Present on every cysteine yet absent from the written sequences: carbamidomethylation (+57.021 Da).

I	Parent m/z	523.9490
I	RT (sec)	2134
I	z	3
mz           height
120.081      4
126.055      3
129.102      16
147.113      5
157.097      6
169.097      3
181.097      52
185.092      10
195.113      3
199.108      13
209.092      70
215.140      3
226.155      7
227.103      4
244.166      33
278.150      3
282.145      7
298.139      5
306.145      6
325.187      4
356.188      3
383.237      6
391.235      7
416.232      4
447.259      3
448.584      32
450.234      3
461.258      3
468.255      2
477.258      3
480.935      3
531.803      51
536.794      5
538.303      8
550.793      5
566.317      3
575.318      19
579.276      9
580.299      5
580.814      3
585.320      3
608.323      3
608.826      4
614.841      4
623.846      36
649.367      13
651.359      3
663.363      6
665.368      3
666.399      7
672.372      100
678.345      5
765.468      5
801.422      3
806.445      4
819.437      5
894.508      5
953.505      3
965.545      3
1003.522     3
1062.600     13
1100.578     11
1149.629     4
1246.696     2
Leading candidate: EPPPSPAEVKFFPK
Certainty: 99%
Calculated monoisotopic mass: 1568.8239 Da
Mass error: +0.8 ppm
Bonds covered: 13 of 13
Residues whose order the peaks leave open: none
Identified fragments: y12++ (672.372), b2-H2O (209.092), y9++ (531.803), y11++ (623.846), y2 (244.166), y12+++ (448.584), y10++ (575.318), y1-H2O (129.102), y9 (1062.600), y5-NH3 (649.367), a2 (199.108), int. PS (185.092), int. PPSPAE (579.276), y4 (538.303), int. PPS (282.145), y3 (391.235), y5 (666.399), y2-H2O (226.155), y6++ (383.237), y12-H2O++ (663.363), int. PS-CO (157.097), b3-H2O (306.145), y6 (765.468), int. PAE (298.139), y1 (147.113), y7 (894.508), y11-H2O++ (614.841), y10 (1149.629), F immonium (120.081), y5-NH3++ (325.187), b2 (227.103), y11+++ (416.232), y8 (965.545), y10-H2O++ (566.317), int. PPSPA (450.234), int. PP (195.113), y13+++ (480.935), int. PA (169.097), y11 (1246.696)

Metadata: Conditions of this sample: run type: standard. Precursor fragmentation: HCD. Material: synthetic peptides.